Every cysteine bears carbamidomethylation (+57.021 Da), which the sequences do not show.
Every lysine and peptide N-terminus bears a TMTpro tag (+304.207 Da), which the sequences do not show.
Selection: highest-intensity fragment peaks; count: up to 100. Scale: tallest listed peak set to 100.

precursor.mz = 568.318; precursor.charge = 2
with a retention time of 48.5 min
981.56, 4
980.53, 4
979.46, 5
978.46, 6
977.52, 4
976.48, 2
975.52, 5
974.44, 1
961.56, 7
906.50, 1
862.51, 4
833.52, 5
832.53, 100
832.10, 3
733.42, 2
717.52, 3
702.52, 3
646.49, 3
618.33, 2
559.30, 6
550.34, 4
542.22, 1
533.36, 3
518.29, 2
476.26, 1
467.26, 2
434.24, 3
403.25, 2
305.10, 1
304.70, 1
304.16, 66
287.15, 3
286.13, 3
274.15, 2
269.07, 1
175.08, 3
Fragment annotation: 175.08: y1 +R, 304.16: y2 +E, 702.52: y6, 434.24: b1 +E, 533.36: b2 +V, 646.49: b3 +L, 717.52: b4 +A, 832.53: b5 +D, 961.56: b6 +E, 286.13: y2-H2O, 287.15: y2-NH3, 618.33: a3, 559.30: parent-H2O++, 833.52: b5 isotope
ID: EVLADER
Confidence: 90%
Also possible: EVIADER (5%)
Chemical formula: C42[13C]7H83N11[15N]2O17 | Calculated mass: 1134.6205 Da | Explained intensity: 78% | Cleavages seen: 6 of 6 | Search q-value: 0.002

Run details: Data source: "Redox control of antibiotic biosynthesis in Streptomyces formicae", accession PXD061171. Source species: Streptomyces formicae. Conditions of this sample: material: whole-cell biomass; medium: SFM agar; time: 5 days growth. Proteolytic enzyme: trypsin. Acquisition details: instrument Orbitrap Eclipse, fragmentation CID. Fragment masses are of low resolution, good to about 0.5 m/z.